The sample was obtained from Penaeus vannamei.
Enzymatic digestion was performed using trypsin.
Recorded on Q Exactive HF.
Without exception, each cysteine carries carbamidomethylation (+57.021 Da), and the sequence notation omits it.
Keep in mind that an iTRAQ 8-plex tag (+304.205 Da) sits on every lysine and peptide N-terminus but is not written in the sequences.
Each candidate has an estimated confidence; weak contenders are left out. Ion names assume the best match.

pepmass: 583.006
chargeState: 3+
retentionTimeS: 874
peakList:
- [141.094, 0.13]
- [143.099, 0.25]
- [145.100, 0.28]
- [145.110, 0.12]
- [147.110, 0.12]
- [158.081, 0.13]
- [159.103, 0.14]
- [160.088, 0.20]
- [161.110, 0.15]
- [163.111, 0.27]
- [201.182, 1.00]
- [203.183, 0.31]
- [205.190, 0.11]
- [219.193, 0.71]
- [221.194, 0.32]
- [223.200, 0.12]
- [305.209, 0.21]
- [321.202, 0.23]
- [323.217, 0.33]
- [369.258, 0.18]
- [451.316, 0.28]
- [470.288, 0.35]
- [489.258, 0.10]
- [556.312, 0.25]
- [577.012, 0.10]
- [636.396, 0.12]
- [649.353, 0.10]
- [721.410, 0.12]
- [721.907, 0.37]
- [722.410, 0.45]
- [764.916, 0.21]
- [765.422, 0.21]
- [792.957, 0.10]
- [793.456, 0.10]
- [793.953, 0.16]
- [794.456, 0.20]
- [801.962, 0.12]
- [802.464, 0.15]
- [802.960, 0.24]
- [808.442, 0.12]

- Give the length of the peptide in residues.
  Peptide length = 8 residues.

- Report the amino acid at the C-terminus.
  K (lysine).

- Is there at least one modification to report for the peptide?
  No, none.

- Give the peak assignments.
  451.316 y1 | 636.396 y3 | 808.442 y5 | 369.258 b1^2+ | 470.288 b3^2+ | 556.312 b5^2+ | 305.209 tag ion

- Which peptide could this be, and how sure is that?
  KSDGDANK
Certainty: good, 95%

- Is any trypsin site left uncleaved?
  1, C-terminal to K1.